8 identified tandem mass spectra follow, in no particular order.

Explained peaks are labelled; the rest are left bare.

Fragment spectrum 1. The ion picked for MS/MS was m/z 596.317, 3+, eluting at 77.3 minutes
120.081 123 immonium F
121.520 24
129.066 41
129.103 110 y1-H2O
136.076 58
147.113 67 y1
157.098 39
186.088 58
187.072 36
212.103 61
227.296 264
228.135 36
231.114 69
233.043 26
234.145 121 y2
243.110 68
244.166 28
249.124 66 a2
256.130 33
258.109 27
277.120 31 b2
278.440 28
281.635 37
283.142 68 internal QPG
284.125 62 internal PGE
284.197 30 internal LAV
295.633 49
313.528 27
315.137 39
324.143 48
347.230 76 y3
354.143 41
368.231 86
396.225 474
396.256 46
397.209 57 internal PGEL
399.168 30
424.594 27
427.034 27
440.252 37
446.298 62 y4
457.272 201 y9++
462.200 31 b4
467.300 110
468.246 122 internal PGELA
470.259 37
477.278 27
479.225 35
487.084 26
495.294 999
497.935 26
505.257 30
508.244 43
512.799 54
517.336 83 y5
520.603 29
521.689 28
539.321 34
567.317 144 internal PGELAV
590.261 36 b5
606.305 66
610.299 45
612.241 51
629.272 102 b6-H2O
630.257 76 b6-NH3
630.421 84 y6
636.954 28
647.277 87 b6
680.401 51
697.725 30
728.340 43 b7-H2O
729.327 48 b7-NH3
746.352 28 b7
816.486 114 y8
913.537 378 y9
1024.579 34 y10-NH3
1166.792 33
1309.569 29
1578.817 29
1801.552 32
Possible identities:
  EFANQGVQPGELAVISK (prob. 99%)

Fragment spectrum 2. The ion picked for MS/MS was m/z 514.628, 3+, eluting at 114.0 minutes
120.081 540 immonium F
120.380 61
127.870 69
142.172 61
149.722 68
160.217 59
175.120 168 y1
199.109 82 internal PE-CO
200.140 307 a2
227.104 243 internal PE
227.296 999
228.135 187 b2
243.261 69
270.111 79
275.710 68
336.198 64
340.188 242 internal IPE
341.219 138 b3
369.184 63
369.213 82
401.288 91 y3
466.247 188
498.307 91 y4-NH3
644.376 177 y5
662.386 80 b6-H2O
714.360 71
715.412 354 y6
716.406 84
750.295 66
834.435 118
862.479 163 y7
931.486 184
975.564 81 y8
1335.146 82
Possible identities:
  NIIPELFAENLIR (prob. 99%)

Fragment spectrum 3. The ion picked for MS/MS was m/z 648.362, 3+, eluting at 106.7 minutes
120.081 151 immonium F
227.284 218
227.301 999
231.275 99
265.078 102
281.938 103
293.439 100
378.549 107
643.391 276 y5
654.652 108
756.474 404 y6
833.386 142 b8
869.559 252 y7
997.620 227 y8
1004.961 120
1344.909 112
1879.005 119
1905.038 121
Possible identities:
  TPFTGNSQIQLLQNIIR (prob. 90%)

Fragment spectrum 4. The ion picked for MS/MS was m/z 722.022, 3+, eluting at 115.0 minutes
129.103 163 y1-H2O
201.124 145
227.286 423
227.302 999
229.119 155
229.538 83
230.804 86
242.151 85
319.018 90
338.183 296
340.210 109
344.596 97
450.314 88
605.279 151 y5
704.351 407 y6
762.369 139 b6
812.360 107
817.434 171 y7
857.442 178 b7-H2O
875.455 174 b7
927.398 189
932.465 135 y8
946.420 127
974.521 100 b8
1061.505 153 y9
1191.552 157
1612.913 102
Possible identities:
  EFKIDELVEEDLVDDLDK (prob. 90%)

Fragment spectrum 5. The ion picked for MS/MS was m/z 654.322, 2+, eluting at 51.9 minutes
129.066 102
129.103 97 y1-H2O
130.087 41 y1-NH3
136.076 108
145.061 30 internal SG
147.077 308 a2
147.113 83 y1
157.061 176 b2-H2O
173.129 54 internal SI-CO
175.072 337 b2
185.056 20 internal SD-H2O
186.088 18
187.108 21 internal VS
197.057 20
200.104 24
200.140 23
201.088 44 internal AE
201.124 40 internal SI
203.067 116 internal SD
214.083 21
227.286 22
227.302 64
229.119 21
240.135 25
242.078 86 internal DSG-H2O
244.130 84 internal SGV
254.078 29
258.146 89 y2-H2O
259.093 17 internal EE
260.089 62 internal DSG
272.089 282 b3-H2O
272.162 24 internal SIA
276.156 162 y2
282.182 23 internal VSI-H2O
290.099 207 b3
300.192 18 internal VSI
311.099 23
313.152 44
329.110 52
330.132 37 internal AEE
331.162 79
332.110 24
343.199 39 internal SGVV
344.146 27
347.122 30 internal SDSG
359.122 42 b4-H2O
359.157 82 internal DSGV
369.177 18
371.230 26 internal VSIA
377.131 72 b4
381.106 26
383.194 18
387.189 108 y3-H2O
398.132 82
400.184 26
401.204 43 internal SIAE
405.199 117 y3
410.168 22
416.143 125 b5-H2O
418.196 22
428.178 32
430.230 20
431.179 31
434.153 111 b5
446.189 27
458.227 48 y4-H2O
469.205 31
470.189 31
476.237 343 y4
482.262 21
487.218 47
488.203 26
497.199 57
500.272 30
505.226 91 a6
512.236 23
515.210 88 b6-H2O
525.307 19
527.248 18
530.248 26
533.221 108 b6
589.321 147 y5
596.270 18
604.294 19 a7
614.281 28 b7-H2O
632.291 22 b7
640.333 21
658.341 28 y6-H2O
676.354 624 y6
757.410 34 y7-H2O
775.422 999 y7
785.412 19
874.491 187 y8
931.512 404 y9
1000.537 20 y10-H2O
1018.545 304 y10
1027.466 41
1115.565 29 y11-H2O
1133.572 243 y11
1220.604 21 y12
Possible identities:
  SSDSGVVSIAEEK (prob. 99%)

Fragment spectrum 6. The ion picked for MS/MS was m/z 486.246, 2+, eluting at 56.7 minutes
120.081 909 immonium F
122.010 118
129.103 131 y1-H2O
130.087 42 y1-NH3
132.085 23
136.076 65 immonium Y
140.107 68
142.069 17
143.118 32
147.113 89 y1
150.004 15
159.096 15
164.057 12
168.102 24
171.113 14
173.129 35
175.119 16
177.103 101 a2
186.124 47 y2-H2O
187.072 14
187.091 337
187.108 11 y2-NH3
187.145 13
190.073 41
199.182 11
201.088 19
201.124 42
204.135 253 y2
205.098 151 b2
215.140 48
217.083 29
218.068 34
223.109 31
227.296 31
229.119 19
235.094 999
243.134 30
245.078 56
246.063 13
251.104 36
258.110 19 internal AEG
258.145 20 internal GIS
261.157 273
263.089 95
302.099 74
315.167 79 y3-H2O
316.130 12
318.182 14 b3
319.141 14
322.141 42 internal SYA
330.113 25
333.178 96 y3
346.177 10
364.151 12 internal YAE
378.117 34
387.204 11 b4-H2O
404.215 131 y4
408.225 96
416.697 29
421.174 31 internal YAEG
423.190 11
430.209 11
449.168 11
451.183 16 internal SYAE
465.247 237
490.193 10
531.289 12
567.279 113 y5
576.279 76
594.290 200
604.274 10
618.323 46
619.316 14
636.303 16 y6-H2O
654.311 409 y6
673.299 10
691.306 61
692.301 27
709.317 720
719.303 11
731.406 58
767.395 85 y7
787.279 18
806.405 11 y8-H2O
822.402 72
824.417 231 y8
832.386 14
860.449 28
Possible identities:
  FGISYAEGK (prob. 99%)

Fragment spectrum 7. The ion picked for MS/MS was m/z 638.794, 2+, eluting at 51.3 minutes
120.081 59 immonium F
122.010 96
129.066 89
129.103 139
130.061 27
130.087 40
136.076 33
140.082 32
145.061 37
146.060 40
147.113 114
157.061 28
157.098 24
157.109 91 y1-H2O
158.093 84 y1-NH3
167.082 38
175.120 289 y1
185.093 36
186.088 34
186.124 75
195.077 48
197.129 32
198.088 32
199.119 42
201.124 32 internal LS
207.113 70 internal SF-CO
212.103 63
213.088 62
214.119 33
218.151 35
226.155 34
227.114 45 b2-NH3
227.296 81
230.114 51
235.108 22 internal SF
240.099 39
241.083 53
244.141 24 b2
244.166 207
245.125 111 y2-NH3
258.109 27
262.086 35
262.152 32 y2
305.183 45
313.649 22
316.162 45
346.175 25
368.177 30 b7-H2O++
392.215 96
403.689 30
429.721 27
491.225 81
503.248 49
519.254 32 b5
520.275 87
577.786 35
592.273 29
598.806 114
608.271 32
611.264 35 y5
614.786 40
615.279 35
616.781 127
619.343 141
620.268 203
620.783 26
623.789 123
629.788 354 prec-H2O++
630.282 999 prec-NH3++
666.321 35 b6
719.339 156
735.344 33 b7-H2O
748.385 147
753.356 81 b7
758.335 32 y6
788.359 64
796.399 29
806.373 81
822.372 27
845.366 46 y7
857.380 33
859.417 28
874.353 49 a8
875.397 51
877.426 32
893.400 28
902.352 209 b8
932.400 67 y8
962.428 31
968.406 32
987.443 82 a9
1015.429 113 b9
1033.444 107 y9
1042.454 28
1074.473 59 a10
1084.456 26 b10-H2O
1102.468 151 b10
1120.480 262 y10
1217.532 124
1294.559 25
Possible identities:
  RSTSSFSC[Methylthio]LSR (prob. 99%)

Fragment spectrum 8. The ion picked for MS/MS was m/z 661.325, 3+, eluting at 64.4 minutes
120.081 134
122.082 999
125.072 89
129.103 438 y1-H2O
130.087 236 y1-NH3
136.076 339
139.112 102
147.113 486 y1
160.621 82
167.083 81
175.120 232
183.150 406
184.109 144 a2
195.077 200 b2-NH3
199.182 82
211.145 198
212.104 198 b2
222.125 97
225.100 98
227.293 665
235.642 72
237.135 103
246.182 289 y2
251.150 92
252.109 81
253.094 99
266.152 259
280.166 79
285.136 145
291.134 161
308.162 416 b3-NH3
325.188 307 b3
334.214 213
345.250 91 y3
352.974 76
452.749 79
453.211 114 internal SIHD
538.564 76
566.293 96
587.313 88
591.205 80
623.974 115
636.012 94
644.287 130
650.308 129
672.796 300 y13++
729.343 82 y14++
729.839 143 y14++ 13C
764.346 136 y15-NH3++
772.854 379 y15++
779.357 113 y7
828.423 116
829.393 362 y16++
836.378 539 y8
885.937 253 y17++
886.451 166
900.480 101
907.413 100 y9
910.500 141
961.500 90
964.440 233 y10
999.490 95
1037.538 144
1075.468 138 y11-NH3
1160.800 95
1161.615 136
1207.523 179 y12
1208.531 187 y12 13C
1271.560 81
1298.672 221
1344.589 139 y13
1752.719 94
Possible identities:
  NPIISIHDQGAGGNC[Methylthio]NVVK (prob. 99%)

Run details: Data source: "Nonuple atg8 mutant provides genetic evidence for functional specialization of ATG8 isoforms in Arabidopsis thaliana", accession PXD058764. The specimen is from Arabidopsis thaliana. Recorded for this sample: strain: Col-0; material: seedlings, 7-day-old; extract: streptavidin pull-down of biotinylated proteins, on-bead trypsin digest. Cleavage enzyme: trypsin. Recorded with HCD fragmentation (instrument: Orbitrap Exploris 480).